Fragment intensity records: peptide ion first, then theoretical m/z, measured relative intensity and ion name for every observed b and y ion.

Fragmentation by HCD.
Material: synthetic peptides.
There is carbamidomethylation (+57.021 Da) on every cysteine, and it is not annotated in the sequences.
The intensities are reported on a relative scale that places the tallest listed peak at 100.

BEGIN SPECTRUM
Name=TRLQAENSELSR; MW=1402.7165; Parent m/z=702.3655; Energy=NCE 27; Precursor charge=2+
#Mass, Int., Ion
175.119, 53, y_1
258.156, 27, b_2
371.240, 9, b_3
375.235, 62, y_3
499.299, 19, b_4
573.791, 15, y_10^2
591.310, 11, y_5
699.378, 50, b_6
705.353, 54, y_6
813.421, 18, b_7
834.395, 30, y_7
900.453, 13, b_8
905.432, 51, y_8
1029.496, 100, b_9
1033.491, 50, y_9
1142.580, 35, b_10
1146.575, 90, y_10
1229.612, 46, b_11
END SPECTRUM

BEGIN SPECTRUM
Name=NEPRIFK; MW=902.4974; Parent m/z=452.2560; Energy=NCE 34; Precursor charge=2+
#Mass, Int., Ion
147.113, 19, y_1
244.093, 10, b_2
249.127, 1, b_4^2
294.181, 7, y_2
330.713, 16, y_5^2
395.235, 3, y_6^2
407.265, 1, y_3
497.247, 5, b_4
610.331, 5, b_5
660.419, 100, y_5
757.399, 5, b_6
789.462, 5, y_6
END SPECTRUM

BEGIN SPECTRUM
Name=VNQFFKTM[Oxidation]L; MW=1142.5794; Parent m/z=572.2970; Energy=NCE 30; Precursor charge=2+
#Mass, Int., Ion
132.102, 11, y_1
214.119, 70, b_2
279.137, 14, y_2
328.178, 1, y_5^2
342.177, 44, b_3
380.185, 30, y_3
401.712, 1, y_6^2
465.741, 9, y_7^2
489.246, 11, b_4
506.750, 2, b_8^2
508.280, 58, y_4
522.763, 9, y_8^2
636.314, 3, b_5
655.348, 100, y_5
802.417, 87, y_6
865.457, 7, b_7
930.475, 28, y_7
1044.518, 12, y_8
END SPECTRUM

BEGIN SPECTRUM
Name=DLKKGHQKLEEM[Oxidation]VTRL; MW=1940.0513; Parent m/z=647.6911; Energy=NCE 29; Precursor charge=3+
#Mass, Int., Ion
132.102, 12, y_1
229.118, 12, b_2
357.213, 6, b_3
389.251, 18, y_3
404.227, 18, b_7^2
468.275, 59, b_8^2
485.308, 12, b_4
488.319, 24, y_4
524.817, 53, b_9^2
542.330, 6, b_5
567.813, 24, y_9^2
589.338, 53, b_10^2
631.842, 12, y_10^2
635.354, 24, y_5
653.859, 41, b_11^2
679.389, 18, b_6
727.377, 6, b_12^2
728.882, 100, y_12^2
764.397, 35, y_6
792.930, 94, y_13^2
807.447, 12, b_7
856.977, 41, y_14^2
893.440, 53, y_7
1006.524, 35, y_8
1134.619, 12, y_9
END SPECTRUM

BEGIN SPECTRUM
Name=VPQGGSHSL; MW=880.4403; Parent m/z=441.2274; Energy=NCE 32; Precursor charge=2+
#Mass, Int., Ion
110.071, 9, imm H
132.102, 4, y_1
197.128, 8, b_2
219.134, 17, y_2
279.138, 1, y_6^2
332.164, 4, b_7^2
343.167, 2, y_7^2
356.193, 9, y_3
375.680, 2, b_8^2
391.693, 100, y_8^2
443.225, 3, y_4
500.246, 5, y_5
526.262, 1, b_6
557.268, 44, y_6
663.321, 1, b_7
685.326, 17, y_7
782.379, 15, y_8
END SPECTRUM

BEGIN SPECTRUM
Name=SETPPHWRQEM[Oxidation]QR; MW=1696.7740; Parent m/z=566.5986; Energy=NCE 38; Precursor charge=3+
#Mass, Int., Ion
175.119, 22, y_1
217.082, 100, b_2
303.178, 6, y_2
318.130, 11, b_3
432.211, 5, y_6^2
450.213, 3, y_3
525.251, 17, y_7^2
593.780, 20, y_8^2
642.307, 68, y_9^2
690.833, 66, y_10^2
741.357, 25, y_11^2
END SPECTRUM

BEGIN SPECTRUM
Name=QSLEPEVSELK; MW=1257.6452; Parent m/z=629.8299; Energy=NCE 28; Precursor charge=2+
#Mass, Int., Ion
147.113, 4, y_1
216.098, 10, b_2
260.197, 8, y_2
329.182, 6, b_3
389.239, 2, y_3
401.221, 25, y_7^2
458.225, 6, b_4
476.271, 11, y_4
575.340, 6, y_5
704.383, 4, y_6
801.435, 100, y_7
930.478, 15, y_8
1043.562, 18, y_9
1130.594, 6, y_10
END SPECTRUM

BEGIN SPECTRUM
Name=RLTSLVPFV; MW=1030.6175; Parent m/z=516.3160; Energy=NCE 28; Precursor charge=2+
#Mass, Int., Ion
118.086, 3, y_1
265.155, 7, y_2
335.716, 2, b_6^2
362.207, 41, y_3
384.242, 5, b_7^2
571.356, 10, b_5
670.425, 100, b_6
914.546, 8, b_8
END SPECTRUM

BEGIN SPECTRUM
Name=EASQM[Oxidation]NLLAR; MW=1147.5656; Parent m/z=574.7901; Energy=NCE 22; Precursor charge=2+
#Mass, Int., Ion
175.119, 13, y_1
201.087, 100, b_2
246.156, 28, y_2
288.119, 2, b_3
359.240, 24, y_3
416.178, 1, b_4
431.234, 10, y_7^2
472.324, 6, y_4
474.750, 43, y_8^2
510.269, 3, y_9^2
563.213, 1, b_5
586.367, 16, y_5
733.403, 17, y_6
790.340, 1, b_7
861.461, 3, y_7
903.424, 2, b_8
974.461, 1, b_9
END SPECTRUM

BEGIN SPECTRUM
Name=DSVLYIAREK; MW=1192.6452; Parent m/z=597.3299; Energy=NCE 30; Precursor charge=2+
#Mass, Int., Ion
147.113, 3, y_1
203.066, 13, b_2
276.155, 2, y_2
302.135, 41, b_3
390.224, 5, y_6^2
415.219, 17, b_4
432.257, 6, y_3
446.766, 20, y_7^2
496.300, 11, y_8^2
503.294, 25, y_4
539.816, 8, y_9^2
578.282, 5, b_5
616.378, 48, y_5
762.403, 3, b_7
779.441, 100, y_6
892.525, 59, y_7
918.504, 2, b_8
991.594, 5, y_8
1047.547, 3, b_9
END SPECTRUM